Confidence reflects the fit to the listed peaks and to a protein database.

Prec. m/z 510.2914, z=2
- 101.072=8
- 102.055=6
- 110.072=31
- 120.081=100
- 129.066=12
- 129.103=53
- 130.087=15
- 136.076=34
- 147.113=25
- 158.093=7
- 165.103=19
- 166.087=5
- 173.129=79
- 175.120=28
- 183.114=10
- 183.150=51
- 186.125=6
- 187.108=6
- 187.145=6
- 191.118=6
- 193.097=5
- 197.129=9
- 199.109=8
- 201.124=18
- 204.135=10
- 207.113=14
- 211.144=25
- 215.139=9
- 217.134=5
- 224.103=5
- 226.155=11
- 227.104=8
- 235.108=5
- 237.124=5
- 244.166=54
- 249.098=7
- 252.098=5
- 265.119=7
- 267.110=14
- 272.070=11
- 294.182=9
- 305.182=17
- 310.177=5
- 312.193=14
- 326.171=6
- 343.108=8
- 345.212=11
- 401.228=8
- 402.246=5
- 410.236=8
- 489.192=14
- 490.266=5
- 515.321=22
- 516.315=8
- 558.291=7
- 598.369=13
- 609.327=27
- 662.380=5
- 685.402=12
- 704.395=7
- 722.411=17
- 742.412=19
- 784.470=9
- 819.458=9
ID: SIPLTYTPK
Match confidence: confident
Also possible: nothing close
Molecular formula: C48H78N10O14
Error: -1.6 ppm
Explained intensity: 41%
Backbone bonds with an ion: 6 of 8
Observed mass: 1018.568 Da
Fragment annotation: 147.113 y1 +K; 244.166 y2 +P; 345.212 y3 +T; 609.327 y5 +TY; 722.411 y6 +L; 819.458 y7 +P; 410.236 y7^2; 201.124 b2 +SI; 129.103 y1-18; 130.087 y1-17; 226.155 y2-18; 490.266 y4-18; 704.395 y6-18; 401.228 y7-18^2; 183.114 b2-18; 173.129 a2; 294.182 int PLT-18; 312.193 int PLT; 136.076 Y immonium

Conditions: The sample was taken from Neurospora crassa. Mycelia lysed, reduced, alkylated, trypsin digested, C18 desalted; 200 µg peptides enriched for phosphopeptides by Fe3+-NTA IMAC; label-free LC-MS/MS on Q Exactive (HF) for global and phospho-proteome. Sample details: strain: FGSC 2489; genotype: wild type; medium: Vogel's salts, pre-grown on 2% sucrose; treatment: D-galacturonic acid + L-rhamnose; dose: 1 mM each; time: 2 minute. The sample was digested using trypsin.